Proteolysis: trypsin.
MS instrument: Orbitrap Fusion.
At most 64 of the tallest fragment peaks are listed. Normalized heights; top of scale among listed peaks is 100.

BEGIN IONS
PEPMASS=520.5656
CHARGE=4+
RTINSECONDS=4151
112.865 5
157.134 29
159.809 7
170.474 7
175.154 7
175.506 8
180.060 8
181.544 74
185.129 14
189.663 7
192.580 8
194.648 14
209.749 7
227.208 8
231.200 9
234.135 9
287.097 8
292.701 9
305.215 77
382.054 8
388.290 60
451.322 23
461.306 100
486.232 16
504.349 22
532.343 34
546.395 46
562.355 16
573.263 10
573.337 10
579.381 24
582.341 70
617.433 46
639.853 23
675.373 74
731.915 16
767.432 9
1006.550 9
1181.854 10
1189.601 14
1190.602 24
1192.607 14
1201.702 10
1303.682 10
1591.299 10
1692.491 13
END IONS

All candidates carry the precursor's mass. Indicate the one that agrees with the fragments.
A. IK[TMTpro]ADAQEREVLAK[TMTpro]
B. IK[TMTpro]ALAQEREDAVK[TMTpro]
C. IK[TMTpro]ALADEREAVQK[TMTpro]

C, that is, IK[TMTpro]ALADEREAVQK[TMTpro]. Count of matched b and y ions: 5 for A, 7 for B and 9 for C.

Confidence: confident, 99%
Peaks accounted for:
  305.215 tag ion
  451.322 y1
  486.232 internal EREA
  546.395 b2
  562.355 y2-NH3
  573.337 y7-H2O²⁺
  579.381 y2
  582.341 y7²⁺
  617.433 b3
  639.853 y8²⁺
  675.373 y9²⁺
  731.915 y10²⁺
  767.432 y11²⁺